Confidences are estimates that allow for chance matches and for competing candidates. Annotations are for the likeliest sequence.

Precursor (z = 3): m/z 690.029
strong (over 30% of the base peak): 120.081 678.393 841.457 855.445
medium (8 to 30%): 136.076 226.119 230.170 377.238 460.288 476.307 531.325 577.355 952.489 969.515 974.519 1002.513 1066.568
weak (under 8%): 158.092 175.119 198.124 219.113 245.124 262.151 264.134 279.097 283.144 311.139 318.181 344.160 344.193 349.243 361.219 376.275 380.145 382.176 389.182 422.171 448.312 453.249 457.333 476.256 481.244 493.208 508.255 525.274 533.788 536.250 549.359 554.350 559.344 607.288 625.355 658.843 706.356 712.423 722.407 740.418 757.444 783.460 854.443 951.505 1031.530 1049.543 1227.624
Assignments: immonium F = 120.081 | immonium Y = 136.076 | y1-NH3 = 158.092 | y1 = 175.119 | internal PQ-CO = 198.124 | internal FA = 219.113 | internal PQ = 226.119 | whole tag = 230.170 | y2-NH3 = 245.124 | y2 = 262.151 | internal YD = 279.097 | internal YF-CO = 283.144 | internal YF = 311.139 | internal FAV = 318.181 | y3-NH3 = 344.193 | a1 = 349.243 | y3 = 361.219 | b1 = 377.238 | internal TYD = 380.145 | internal YFA = 382.176 | internal PQY = 389.182 | a2 = 448.312 | y4 = 460.288 | y8-H2O 2+ = 476.256 | b2 = 476.307 | internal YFAV = 481.244 | y9-NH3 2+ = 525.274 | y5 = 531.325 | y9 2+ = 533.788 | internal FPQY = 536.250 | a3 = 549.359 | b3-H2O = 559.344 | b3 = 577.355 | internal PQYFA = 607.288 | y6 = 678.393 | internal PQYFAV = 706.356 | a4 = 712.423 | b4-H2O = 722.407 | b4 = 740.418 | y7 = 841.457 | b5 = 855.445 | y8-H2O = 951.505 | y8-NH3 = 952.489 | y8 = 969.515 | a6 = 974.519 | b6 = 1002.513 | y9-NH3 = 1049.543 | y9 = 1066.568 | b8 = 1227.624
Peptide candidates:
  (tmt)-FVTYDFPQYFAVVSR | confident, 99%
Molecular formula: C98[13C]4H143N20[15N]O25
Calculated monoisotopic mass: 2067.0669 Da
Matched intensity: 95%
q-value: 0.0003
Protein: Ankyrin 2, isoform U (Ank2, M9MRX4)
Protein positions: 1071-1085
Protein's organism: Drosophila melanogaster
Order taken from the database: none

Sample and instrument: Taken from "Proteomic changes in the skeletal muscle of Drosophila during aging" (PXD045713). Source organism: Drosophila melanogaster. Sample conditions: run type: fraction series; strain: w1118; material: thorax (skeletal muscle), male; mixed conditions: age 1 week and 8 weeks; fraction: 13. The proteins had been digested by trypsin. The instrument was Orbitrap Fusion, and the fragmentation method was HCD.